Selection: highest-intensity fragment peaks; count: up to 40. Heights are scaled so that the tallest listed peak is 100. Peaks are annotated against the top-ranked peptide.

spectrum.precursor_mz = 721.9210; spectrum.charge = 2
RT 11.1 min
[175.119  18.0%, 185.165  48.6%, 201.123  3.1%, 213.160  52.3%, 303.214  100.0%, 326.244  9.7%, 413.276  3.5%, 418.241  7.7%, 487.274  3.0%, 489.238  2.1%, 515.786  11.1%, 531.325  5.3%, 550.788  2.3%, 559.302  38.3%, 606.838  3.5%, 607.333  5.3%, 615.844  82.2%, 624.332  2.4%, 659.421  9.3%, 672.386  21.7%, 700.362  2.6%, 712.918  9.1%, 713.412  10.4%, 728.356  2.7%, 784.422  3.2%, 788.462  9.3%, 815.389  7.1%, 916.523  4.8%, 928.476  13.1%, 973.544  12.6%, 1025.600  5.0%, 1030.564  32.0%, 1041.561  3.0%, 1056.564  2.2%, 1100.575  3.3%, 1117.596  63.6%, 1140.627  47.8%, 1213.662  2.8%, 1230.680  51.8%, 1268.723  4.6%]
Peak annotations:
y1 +R 175.119
y2 +K 303.214
y3 +D 418.241
y4 +I 531.325
y5 +K 659.421
y6 +E 788.462
y7 +Q 916.523
y8 +G 973.544
y8++ 487.274
y9 +G 1030.564
y9++ 515.786
y10 +S 1117.596
y10++ 559.302
y11 +L 1230.680
y11++ 615.844
y12++ +I 672.386
b2 +VI 213.160
b3 +L 326.244
b4 +S 413.276
b8 784.422
b10 +KI 1025.600
b11 +D 1140.627
b12 +K 1268.723
y10-NH3 1100.575
y10-NH3++ 550.788
y11-NH3 1213.662
y11-H2O++ 606.838
y11-NH3++ 607.333
a2 185.165
precursor-H2O++ 712.918
precursor-NH3++ 713.412
internal LS 201.123
Possible identities: {"VILSGGQEKIDKR": 0.99}
Calculated monoisotopic mass: 1441.8253 Da
Precursor error: +1.5 ppm
Explained intensity: 95%
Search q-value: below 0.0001
Protein match: Carboxyl transferase (Amuc_0201, B2UM96)
Position in protein: 18-30

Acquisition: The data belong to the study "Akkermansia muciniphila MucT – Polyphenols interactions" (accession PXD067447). Sample species: Akkermansia muciniphila ATCC BAA-835. Experimental condition: strain: MucT (ATCC BAA-835); material: cells; medium: basal medium; treatment: vehicle control; time: 12 h. Digest: trypsin. Acquisition details: instrument Orbitrap Exploris 480, fragmentation HCD.